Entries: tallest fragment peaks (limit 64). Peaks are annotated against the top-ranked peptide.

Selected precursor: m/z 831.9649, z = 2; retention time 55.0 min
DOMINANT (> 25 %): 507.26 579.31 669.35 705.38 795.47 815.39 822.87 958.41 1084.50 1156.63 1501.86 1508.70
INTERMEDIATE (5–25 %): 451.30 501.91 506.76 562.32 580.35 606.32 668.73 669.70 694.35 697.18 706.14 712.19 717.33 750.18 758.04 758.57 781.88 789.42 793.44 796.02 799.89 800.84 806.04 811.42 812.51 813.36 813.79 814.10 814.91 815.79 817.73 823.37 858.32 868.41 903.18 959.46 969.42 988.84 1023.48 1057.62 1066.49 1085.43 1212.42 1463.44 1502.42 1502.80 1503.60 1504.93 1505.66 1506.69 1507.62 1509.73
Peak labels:
b7	1084.50
y2	579.31
y7	1156.63
b2	507.26
b4	705.38
y5	958.41
precursor-H2O++	822.87
y4	795.47
b5	868.41
b8	1212.42
b3	606.32
y6	1057.62
y2-NH3	562.32
b7 isotope	1085.43
y1	451.30
y3	694.35
y2 isotope	580.35
b6	969.42
y5 isotope	959.46
b7-H2O	1066.49
Match: [TMTpro]-SDVVYTDQK[TMTpro]
Estimated confidence: 0.99
Could also be: -
Monoisotopic mass: 1661.9121 Da; Share of listed intensity explained: 47%; Backbone bonds with an ion: 7 of 8; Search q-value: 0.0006; Neutral mass: 1661.915 Da; Order not shown by the fragments: S1-D2

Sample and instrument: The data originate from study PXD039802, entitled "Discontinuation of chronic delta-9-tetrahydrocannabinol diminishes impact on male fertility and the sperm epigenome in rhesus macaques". The sample was prepared from Macaca mulatta. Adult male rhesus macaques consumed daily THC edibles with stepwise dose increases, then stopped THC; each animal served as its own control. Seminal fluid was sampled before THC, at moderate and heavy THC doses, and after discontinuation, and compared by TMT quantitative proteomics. Conditions of this sample: run type: fraction series; material: seminal fluid; mixed conditions: pre-THC, moderate THC, heavy THC and post-discontinuation samples plus pooled reference. Protease for the digest: trypsin. The mass spectrometer was Orbitrap Fusion. Fragment masses are of low resolution, good to about 0.5 m/z.